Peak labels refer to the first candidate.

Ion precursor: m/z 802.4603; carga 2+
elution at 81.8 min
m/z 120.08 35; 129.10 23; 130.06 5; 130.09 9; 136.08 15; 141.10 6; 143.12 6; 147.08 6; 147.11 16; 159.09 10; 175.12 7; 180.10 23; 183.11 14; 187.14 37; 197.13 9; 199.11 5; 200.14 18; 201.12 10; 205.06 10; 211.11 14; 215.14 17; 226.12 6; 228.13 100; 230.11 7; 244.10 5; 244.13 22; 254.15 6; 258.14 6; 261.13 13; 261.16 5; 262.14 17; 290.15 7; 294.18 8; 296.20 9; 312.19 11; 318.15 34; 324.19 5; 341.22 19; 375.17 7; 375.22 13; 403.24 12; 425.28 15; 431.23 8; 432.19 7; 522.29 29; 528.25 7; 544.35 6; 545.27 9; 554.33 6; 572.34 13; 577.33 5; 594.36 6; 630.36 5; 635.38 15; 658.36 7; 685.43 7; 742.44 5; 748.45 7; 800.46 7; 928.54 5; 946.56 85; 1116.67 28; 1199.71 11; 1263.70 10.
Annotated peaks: 147.11 y1 | 262.14 y2 | 375.22 y3 | 522.29 y4 | 635.38 y5 | 748.45 y6 | 946.56 y8 | 1116.67 y10 | 1263.70 y11 | 228.13 b2 | 341.22 b3 | 545.27 b5 | 658.36 b6 | 129.10 y1-H2O | 130.09 y1-NH3 | 244.13 y2-H2O | 928.54 y8-H2O | 1199.71 y11-CH4SO | 211.11 b2-NH3 | 324.19 b3-NH3 | 528.25 b5-NH3 | 594.36 b6-CH4SO | 200.14 a2 | 630.36 a6 | 187.14 internal TL-CO | 197.13 internal TL-H2O | 199.11 internal PT | 205.06 internal M(+15.99)G | 215.14 internal TL | 261.13 internal IM(+15.99) | 261.16 internal LF | 294.18 internal LPT-H2O | 312.19 internal LPT | 318.15 internal IM(+15.99)G | 375.17 internal NIM(+15.99) | 425.28 internal LPTL | 431.23 internal IM(+15.99)GL | 432.19 internal NIM(+15.99)G | 572.34 internal PTLLF | 685.43 internal PTLLFL | 120.08 immonium F
Peptide matches: {"LNIM(+15.99)GLPTLLFLDK": 0.99}
Molecular formula: C75H126N16O20S; Monoisotopic mass: 1602.9055 Da; Mass error: +0.3 ppm; Explained intensity: 79%; Backbone bonds with an ion: 11 of 13; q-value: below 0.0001; From protein: Thioredoxin y (Trx-y, B5Y525); Measured neutral mass: 1602.906 Da

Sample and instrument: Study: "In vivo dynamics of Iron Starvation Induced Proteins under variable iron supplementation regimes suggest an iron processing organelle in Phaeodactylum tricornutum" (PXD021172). Species of origin: Phaeodactylum tricornutum. Recorded for this sample: material: cells. The protease used was trypsin. Instrument: Q Exactive Plus.